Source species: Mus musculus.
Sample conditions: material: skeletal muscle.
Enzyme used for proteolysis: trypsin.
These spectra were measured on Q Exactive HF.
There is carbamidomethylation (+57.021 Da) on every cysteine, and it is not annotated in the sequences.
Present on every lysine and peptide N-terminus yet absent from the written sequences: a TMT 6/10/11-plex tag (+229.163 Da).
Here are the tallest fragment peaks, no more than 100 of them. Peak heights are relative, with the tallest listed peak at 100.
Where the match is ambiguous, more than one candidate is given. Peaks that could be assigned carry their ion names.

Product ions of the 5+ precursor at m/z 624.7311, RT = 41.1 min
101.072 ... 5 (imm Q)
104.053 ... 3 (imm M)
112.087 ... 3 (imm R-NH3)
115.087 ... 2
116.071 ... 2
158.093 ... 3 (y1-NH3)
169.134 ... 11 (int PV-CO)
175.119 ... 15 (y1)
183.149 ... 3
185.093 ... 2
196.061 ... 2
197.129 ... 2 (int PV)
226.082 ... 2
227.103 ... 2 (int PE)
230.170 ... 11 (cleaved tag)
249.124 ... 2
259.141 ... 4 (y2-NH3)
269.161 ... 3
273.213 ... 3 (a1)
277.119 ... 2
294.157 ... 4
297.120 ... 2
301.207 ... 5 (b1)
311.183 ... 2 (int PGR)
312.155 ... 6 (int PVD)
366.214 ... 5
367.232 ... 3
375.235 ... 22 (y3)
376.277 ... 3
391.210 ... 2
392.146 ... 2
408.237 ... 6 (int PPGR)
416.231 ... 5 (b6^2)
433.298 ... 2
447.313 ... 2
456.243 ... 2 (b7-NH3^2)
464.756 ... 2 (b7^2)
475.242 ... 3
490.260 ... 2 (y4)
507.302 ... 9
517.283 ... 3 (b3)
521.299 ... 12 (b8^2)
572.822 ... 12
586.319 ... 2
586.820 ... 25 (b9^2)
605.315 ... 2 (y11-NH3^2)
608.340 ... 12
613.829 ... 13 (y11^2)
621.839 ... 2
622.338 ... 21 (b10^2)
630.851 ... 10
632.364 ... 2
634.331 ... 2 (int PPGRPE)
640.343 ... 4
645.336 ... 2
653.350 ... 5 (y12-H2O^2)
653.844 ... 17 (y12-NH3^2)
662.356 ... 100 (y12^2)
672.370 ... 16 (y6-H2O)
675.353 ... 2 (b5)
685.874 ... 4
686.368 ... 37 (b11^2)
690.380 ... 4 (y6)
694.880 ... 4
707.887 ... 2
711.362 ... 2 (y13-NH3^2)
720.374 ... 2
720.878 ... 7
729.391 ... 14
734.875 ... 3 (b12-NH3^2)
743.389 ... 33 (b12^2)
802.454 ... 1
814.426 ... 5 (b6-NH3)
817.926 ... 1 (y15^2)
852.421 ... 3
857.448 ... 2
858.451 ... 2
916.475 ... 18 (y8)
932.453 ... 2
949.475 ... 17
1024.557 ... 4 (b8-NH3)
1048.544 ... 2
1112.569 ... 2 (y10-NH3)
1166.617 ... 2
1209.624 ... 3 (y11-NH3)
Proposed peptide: ASEASRPIMAQNPVDPPGRPEVTDVTR
Conf.: very high
Competing matches: none found
Calculated monoisotopic mass: 3118.6032 Da | Precursor mass error: +5.1 ppm | Matched intensity: 73% | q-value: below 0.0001 | Source protein: Titin (Ttn, A2ASS6) | Position in protein: 30715-30741 | Order not fixed by the main ion series: S2-E3, A4-S5, P13-D15, P17-R19, P20-E21, V22-T23, V25-T26